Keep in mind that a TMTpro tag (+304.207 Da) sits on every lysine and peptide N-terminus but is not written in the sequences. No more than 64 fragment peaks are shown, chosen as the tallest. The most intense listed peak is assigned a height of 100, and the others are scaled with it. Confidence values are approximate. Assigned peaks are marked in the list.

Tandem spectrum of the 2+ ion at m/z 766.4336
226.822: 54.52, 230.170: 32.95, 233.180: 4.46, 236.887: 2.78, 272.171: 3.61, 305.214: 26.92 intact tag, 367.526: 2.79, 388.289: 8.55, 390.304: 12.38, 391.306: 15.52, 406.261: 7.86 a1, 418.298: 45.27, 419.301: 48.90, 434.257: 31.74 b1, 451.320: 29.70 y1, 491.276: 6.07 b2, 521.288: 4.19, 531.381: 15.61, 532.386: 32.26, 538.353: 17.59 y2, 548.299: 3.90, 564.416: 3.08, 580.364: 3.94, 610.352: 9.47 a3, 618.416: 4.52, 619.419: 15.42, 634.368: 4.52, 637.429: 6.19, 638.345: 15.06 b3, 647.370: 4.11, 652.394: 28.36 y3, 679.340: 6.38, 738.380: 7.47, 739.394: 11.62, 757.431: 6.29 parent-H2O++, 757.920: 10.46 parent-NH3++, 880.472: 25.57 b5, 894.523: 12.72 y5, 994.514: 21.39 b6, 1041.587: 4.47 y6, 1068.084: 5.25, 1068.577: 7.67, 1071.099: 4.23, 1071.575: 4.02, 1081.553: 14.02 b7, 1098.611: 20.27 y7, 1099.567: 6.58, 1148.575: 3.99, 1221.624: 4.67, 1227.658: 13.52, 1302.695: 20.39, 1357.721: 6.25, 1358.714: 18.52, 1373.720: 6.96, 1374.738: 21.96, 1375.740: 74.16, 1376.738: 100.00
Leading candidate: EGFELNSK (0.99)
Mods: only the fixed ones
Formula: C56[13C]14H112N12[15N]4O21
Monoisotopic mass: 1530.8539 Da
Cleavages seen: 6 of 7
Protein: OmpR/PhoB-type domain-containing protein (Bd3743, Q6MH20)
Taxon: Bdellovibrio bacteriovorus
Observed mass: 1530.853 Da
Order taken from the database: E4-L5

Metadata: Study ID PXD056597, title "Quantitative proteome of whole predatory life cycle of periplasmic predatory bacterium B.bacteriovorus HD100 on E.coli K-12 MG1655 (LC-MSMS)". The biological source of the sample is Bdellovibrio bacteriovorus HD100. Sample details: strain: HD100 and K-12 MG1655; material: cell pellet; genotype: wild type; medium: Ca/HEPES buffer. Proteolytic enzyme: trypsin. Instrument | Orbitrap Fusion Lumos.